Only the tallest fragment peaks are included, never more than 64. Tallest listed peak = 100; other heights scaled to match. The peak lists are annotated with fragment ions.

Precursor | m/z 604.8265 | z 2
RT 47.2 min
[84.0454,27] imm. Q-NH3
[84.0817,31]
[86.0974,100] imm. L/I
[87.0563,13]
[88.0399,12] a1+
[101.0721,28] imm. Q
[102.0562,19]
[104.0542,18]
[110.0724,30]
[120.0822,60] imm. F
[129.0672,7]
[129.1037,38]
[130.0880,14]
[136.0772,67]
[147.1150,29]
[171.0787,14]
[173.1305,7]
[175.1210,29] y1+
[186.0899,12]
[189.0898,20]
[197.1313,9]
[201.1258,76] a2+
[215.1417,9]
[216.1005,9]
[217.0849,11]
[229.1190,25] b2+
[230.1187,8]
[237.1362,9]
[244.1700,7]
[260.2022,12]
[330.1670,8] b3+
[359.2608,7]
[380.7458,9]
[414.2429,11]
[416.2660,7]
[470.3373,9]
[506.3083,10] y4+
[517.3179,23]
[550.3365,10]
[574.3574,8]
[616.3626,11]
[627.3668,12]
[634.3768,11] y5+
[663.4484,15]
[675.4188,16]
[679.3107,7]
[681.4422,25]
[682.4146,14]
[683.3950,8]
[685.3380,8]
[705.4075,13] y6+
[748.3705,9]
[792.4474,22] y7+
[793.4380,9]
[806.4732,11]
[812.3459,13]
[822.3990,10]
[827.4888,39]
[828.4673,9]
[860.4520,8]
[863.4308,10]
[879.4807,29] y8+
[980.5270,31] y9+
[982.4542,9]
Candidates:
  DITSSAQFALR (confidence 99%)
Formula: C52H85N15O18
Monoisotopic mass: 1207.6197 Da
Precursor error: +15.5 ppm
Matched intensity: 40%
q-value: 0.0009
Organism: Homo sapiens
Neutral mass: 1207.638 Da
Termini: one end was not made by the enzyme
Residues whose order the peaks leave open: D1-I2, F8-L10

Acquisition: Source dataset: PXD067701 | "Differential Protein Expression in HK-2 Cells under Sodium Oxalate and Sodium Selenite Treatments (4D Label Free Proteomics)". organism=Homo sapiens. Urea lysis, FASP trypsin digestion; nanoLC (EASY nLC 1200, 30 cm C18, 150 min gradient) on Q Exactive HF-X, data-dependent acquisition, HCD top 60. The protein sample was treated with trypsin for digestion. Which fragmentation method? HCD.